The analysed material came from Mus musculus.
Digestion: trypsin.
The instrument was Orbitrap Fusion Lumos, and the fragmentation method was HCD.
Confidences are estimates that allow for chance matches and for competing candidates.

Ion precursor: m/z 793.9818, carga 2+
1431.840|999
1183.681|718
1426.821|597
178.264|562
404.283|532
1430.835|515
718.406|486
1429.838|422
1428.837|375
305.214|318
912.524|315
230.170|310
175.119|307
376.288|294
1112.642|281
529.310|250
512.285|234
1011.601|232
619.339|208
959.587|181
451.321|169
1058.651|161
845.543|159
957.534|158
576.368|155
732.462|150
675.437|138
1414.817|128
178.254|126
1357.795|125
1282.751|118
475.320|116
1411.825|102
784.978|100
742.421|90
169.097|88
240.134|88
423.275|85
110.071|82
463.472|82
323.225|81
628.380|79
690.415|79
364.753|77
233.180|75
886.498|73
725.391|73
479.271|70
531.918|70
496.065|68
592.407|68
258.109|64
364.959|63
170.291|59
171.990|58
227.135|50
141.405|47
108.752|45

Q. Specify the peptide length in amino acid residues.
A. Length: 13 residues.

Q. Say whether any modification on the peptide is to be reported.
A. Yes, list a TMTpro tag on the N-terminus.

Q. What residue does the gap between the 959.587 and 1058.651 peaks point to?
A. They sit 99.064 apart, and that matches valine (V) (residue mass 99.068).

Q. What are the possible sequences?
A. [TMTpro]-VATVGLNVPASVR, 0.99

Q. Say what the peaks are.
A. 175.119 is y1, 305.214 is intact tag, 376.288 is a1, 404.283 is b1, 475.320 is b2, 512.285 is y5-NH3, 529.310 is y5, 576.368 is b3, 628.380 is y6, 675.437 is b4, 725.391 is y7-NH3, 732.462 is b5, 742.421 is y7, 784.978 is precursor-H2O^2, 845.543 is b6, 912.524 is y9, 959.587 is b7, 1011.601 is y10, 1058.651 is b8, 1112.642 is y11, 1183.681 is y12

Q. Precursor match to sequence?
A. The m/z should be 793.9811 in theory, so the error is +0.9 ppm.

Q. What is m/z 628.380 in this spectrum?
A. The signal at m/z 628.380 corresponds to y6, namely the last 6 residues (VPASVR), charge 1+.

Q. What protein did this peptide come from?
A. Cytochrome b-c1 complex subunit Rieske, mitochondrial (Uqcrfs1, Q9CR68), residues 65 to 77.